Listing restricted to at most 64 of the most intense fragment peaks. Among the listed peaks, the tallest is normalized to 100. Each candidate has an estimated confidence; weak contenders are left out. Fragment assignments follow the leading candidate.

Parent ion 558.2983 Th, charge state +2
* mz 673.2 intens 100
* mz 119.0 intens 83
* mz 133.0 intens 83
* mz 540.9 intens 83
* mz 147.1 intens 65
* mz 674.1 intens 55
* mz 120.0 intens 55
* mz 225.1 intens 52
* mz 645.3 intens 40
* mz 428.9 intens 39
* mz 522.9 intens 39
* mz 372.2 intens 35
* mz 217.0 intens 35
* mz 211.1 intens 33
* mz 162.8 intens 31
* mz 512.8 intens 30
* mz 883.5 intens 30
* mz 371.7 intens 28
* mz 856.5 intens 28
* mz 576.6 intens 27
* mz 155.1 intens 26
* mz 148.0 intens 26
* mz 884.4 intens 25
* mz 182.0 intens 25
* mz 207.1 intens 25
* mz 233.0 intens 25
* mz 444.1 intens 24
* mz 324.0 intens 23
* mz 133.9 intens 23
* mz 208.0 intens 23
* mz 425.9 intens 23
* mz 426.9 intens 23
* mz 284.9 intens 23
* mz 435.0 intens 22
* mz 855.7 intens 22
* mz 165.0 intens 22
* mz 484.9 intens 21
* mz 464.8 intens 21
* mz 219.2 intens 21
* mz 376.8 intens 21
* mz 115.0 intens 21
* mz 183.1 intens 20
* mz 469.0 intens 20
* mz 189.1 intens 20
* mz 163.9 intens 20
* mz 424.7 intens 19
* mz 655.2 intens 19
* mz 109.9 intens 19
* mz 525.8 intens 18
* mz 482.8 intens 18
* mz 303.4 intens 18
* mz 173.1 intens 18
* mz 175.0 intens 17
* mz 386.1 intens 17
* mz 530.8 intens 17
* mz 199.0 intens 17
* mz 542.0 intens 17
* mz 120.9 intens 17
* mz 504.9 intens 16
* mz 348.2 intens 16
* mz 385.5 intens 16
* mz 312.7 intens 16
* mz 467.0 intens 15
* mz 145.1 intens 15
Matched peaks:
m/z 109.9: immonium H
m/z 207.1: b2-H2O
m/z 225.1: b2
m/z 233.0: y2
m/z 372.2: b3
m/z 428.9: b4
m/z 655.2: b6-H2O
m/z 673.2: b6
m/z 674.1: b6 iso1
m/z 883.5: b8
ID: SHFGPFPLLT
Conf.: 0.99
Error: +0.8 ppm; Bonds covered: 5 of 9; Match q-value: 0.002; Peptide ends: one end was not made by the enzyme; Order not shown by the fragments: S1-H2, P5-F6, P7-L8, L9-T10

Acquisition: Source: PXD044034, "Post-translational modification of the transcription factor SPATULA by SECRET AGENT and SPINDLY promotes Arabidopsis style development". Material from Arabidopsis thaliana was analysed. Experimental condition: material: inflorescence. Digestion enzyme: trypsin. Precursors were fragmented using HCD; instrument: Orbitrap Fusion. Fragment masses are of low resolution, good to about 0.5 m/z.